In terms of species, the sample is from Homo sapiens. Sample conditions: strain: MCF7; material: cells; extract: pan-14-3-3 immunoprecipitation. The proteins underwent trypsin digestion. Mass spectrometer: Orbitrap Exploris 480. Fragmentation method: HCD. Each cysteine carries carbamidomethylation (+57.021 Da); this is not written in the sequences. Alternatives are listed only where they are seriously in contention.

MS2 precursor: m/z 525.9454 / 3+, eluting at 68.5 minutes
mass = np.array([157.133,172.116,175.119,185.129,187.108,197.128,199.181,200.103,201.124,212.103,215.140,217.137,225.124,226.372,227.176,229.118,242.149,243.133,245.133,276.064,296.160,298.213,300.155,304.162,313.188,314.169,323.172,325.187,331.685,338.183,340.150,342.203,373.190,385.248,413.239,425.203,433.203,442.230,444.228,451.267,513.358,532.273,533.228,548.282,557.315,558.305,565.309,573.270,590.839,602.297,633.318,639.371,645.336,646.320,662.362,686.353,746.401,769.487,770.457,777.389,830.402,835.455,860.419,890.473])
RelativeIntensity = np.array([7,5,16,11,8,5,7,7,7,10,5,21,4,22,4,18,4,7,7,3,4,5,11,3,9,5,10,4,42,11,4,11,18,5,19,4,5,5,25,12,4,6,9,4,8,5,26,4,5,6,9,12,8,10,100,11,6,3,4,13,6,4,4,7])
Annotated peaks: internal AL-CO (157.133); y(1) (175.119); internal AL (185.129); internal QA (200.103); internal LD-CO (201.124); internal PN (212.103); internal LE-CO (215.140); a(2) (217.137); internal LE-H2O (225.124); internal LD (229.118); internal IQ (242.149); internal LE (243.133); b(2) (245.133); internal ALE-H2O (296.160); internal IQA (313.188); internal ALE (314.169); y(5)-NH3++ (323.172); internal PNL (325.187); y(5)++ (331.685); y(2) (338.183); b(3) (373.190); internal QALE (442.230); b(4) (444.228); y(3) (451.267); y(4)-NH3 (548.282); b(5) (557.315); y(4) (565.309); y(5)-NH3 (645.336); y(5) (662.362); b(6) (686.353); y(6) (777.389); y(7) (890.473)
Shortlist: {"MIQALELDPNLYR": "secure"}
Chemical formula: C70H114N18O21S
Mass error: +1.1 ppm
Explained intensity: 67%
Backbone bonds with an ion: 11 of 12
Species: Homo sapiens
Neutral mass: 1574.814 Da